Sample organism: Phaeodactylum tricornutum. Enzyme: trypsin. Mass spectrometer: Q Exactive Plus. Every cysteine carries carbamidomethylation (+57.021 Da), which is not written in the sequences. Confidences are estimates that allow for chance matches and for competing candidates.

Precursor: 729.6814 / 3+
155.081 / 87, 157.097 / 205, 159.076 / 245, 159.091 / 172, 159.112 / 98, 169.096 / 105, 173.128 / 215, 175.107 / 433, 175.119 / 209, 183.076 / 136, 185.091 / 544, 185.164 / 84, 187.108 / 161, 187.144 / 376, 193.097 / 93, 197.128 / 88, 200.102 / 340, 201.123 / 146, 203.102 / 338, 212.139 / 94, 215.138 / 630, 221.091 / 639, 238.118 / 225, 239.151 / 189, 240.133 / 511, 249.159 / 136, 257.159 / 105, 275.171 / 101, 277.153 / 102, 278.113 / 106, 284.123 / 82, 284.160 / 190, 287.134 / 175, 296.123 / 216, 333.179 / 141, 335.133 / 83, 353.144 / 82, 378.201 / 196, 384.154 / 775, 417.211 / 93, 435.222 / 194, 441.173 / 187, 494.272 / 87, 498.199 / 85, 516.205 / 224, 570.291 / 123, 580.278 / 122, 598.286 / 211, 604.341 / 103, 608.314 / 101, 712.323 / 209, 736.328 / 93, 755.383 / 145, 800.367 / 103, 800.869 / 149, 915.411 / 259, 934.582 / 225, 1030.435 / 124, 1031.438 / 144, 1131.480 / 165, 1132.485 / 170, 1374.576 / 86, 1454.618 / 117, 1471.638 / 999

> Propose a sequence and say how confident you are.
TTVSAQKPGWTDCFNTAFR [99%]

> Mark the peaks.
* 175.119 = y1
* 494.272 = y4
* 608.314 = y5
* 755.383 = y6
* 378.201 = y6 2+
* 915.411 = y7
* 1030.435 = y8
* 1131.480 = y9
* 1374.576 = y11
* 1471.638 = y12
* 736.328 = y12 2+
* 800.367 = y13 2+
* 203.102 = b2
* 1454.618 = y12-NH3
* 185.091 = b2-H2O
* 284.160 = b3-H2O
* 570.291 = b6-H2O
* 175.107 = a2
* 287.134 = int SAQ
* 159.091 = immonium W
* 800.869 = y13 2+ isotope
* 1031.438 = y8 isotope
* 1132.485 = y9 isotope

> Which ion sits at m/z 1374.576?
The peak at m/z 1374.576 belongs to y11, i.e. the last 11 residues (GWTDCFNTAFR), charge 1+.

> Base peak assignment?
Ion: y12. m/z: 1471.638. Corresponds to the last 12 residues (PGWTDCFNTAFR), charge 1+.

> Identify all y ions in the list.
y1, y4, y5, y6, y7, y8, y9, y11, y12 and y13.

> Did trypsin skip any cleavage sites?
None present.